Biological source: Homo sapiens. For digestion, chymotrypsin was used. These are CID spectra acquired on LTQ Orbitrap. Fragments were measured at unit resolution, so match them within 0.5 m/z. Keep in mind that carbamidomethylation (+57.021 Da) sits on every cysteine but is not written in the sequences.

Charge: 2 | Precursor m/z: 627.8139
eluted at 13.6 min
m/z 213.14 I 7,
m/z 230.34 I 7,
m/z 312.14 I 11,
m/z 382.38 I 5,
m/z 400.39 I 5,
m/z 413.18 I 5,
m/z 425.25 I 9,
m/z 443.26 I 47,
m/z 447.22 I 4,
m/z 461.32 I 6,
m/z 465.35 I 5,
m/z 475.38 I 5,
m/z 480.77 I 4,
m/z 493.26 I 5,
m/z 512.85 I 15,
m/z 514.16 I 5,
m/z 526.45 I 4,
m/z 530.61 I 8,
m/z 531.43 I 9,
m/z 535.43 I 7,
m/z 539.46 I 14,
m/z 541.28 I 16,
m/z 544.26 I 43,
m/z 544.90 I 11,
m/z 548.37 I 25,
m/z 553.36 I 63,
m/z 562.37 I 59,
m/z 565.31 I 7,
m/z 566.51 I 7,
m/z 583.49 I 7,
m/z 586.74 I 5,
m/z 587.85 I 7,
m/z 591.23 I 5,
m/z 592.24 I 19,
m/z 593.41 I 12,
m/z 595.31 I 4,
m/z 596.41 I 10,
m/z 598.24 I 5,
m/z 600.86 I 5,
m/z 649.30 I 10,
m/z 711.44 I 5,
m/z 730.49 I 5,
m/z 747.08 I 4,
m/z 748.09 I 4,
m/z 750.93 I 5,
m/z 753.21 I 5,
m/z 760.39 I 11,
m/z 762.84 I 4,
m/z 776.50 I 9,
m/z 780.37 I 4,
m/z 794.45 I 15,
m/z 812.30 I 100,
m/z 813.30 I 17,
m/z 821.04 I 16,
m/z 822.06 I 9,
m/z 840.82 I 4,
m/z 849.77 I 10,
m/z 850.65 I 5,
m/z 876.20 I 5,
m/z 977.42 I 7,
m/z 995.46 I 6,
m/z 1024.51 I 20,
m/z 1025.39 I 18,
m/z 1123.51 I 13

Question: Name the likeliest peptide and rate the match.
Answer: TKSSGTSYPDVL [0.99]

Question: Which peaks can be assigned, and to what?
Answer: 812.30 (b8), 553.36 (b11-H2O^2+), 562.37 (b6), 443.26 (y4), 544.26 (b6-H2O), 1024.51 (b10), 813.30 (b8 isotope), 794.45 (y7), 512.85 (b10^2+), 1123.51 (b11), 649.30 (b7), 776.50 (y7-H2O), 425.25 (y4-H2O), 230.34 (b2), 461.32 (b5)